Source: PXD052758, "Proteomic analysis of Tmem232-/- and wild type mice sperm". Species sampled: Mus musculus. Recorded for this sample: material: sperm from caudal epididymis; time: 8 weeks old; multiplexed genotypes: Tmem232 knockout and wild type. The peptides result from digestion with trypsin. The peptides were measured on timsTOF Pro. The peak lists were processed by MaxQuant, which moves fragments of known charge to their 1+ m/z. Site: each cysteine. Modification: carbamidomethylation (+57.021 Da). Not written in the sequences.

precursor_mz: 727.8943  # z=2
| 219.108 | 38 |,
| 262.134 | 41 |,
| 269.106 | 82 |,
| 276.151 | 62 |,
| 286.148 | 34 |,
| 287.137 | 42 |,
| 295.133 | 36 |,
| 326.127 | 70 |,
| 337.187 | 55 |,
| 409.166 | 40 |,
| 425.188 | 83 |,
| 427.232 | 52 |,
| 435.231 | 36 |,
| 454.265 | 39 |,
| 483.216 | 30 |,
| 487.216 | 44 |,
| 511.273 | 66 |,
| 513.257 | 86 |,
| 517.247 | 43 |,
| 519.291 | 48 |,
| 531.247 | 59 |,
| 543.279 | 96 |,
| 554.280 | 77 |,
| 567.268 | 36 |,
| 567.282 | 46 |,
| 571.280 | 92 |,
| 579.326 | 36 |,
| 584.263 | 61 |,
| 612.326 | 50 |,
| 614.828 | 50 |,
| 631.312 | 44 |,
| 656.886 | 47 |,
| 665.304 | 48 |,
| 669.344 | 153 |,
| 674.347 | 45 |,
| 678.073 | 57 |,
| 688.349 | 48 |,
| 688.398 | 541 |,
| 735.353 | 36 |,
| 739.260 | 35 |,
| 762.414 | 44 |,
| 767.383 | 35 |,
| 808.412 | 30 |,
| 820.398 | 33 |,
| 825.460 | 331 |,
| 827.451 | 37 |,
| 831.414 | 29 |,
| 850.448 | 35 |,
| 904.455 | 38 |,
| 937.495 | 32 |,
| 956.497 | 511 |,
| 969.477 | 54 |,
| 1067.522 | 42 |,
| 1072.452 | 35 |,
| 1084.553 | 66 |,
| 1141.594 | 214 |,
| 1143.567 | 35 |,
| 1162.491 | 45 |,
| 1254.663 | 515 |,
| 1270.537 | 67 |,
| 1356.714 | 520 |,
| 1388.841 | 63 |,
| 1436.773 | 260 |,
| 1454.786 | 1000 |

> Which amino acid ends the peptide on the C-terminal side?
Residue: arginine (R).

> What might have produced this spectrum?
VTLGQMHGLLTER
Match confidence: secure

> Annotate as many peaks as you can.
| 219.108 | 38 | ?,
| 262.134 | 41 | ?,
| 269.106 | 82 | ?,
| 276.151 | 62 | ?,
| 286.148 | 34 | y2-H2O,
| 287.137 | 42 | y2-NH3,
| 295.133 | 36 | ?,
| 326.127 | 70 | internal-MHG,
| 337.187 | 55 | ?,
| 409.166 | 40 | ?,
| 425.188 | 83 | ?,
| 427.232 | 52 | ?,
| 435.231 | 36 | ?,
| 454.265 | 39 | ?,
| 483.216 | 30 | ?,
| 487.216 | 44 | ?,
| 511.273 | 66 | ?,
| 513.257 | 86 | ?,
| 517.247 | 43 | ?,
| 519.291 | 48 | ?,
| 531.247 | 59 | ?,
| 543.279 | 96 | ?,
| 554.280 | 77 | ?,
| 567.268 | 36 | ?,
| 567.282 | 46 | ?,
| 571.280 | 92 | ?,
| 579.326 | 36 | ?,
| 584.263 | 61 | ?,
| 612.326 | 50 | b6-H2O,
| 614.828 | 50 | ?,
| 631.312 | 44 | ?,
| 656.886 | 47 | ?,
| 665.304 | 48 | ?,
| 669.344 | 153 | y12-H2O²⁺,
| 674.347 | 45 | ?,
| 678.073 | 57 | ?,
| 688.349 | 48 | ?,
| 688.398 | 541 | y6,
| 735.353 | 36 | ?,
| 739.260 | 35 | ?,
| 762.414 | 44 | ?,
| 767.383 | 35 | b7,
| 808.412 | 30 | ?,
| 820.398 | 33 | ?,
| 825.460 | 331 | y7,
| 827.451 | 37 | ?,
| 831.414 | 29 | ?,
| 850.448 | 35 | ?,
| 904.455 | 38 | ?,
| 937.495 | 32 | b9,
| 956.497 | 511 | y8,
| 969.477 | 54 | ?,
| 1067.522 | 42 | y9-NH3,
| 1072.452 | 35 | ?,
| 1084.553 | 66 | y9,
| 1141.594 | 214 | y10,
| 1143.567 | 35 | ?,
| 1162.491 | 45 | ?,
| 1254.663 | 515 | y11,
| 1270.537 | 67 | ?,
| 1356.714 | 520 | ?,
| 1388.841 | 63 | ?,
| 1436.773 | 260 | ?,
| 1454.786 | 1000 | precursor